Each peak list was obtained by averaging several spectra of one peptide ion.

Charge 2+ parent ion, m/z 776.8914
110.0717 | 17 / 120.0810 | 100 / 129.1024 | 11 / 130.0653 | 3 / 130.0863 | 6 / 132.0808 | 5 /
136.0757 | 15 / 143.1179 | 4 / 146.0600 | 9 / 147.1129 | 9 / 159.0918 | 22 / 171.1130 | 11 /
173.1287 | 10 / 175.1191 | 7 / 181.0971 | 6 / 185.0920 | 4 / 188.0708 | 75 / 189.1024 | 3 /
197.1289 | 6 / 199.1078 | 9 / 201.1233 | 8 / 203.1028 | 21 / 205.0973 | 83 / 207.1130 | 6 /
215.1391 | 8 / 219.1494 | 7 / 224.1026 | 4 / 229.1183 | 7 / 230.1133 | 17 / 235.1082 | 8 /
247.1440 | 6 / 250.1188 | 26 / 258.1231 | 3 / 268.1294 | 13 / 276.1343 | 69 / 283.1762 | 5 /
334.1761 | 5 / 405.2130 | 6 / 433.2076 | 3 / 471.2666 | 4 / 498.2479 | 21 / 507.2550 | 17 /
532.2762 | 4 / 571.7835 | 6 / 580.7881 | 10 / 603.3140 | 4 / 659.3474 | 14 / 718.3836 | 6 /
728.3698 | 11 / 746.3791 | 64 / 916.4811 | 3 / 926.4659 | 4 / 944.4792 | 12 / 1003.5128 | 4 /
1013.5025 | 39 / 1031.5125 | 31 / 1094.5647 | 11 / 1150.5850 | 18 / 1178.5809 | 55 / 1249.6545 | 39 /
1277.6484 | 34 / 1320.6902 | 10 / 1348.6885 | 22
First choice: RISNSTSPTSFVAW [very high]
Calculated monoisotopic mass: 1551.7682 Da; Explained intensity: 72%; Backbone bonds with an ion: 8 of 13; Stretches of unproven order: R1-N4, S5-T6, P8-T9
Labelled peaks:
120.0810	F immonium
143.1179	int. VA-CO
159.0918	W immonium
171.1130	int. VA
173.1287	int. IS-CO
181.0971	int. PT-H2O
185.0920	int. SP
199.1078	int. PT
201.1233	int. IS
205.0973	y1
207.1130	int. SF-CO
219.1494	int. FV-CO
235.1082	int. SF
247.1440	int. FV
258.1231	y2-H2O
276.1343	y2
334.1761	int. SFV
405.2130	int. SFVA
433.2076	int. PTSF
471.2666	b4
507.2550	b10-H2O²⁺
532.2762	int. PTSFV
580.7881	b11-H2O²⁺
603.3140	int. PTSFVA
659.3474	b6
718.3836	a7
728.3698	b7-H2O
746.3791	b7
916.4811	a9
926.4659	b9-H2O
944.4792	b9
1003.5128	a10
1013.5025	b10-H2O
1031.5125	b10
1150.5850	a11
1178.5809	b11
1249.6545	a12
1277.6484	b12
1320.6902	a13
1348.6885	b13

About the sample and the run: Sample organism: Escherichia coli. MS/MS fragmentation: HCD.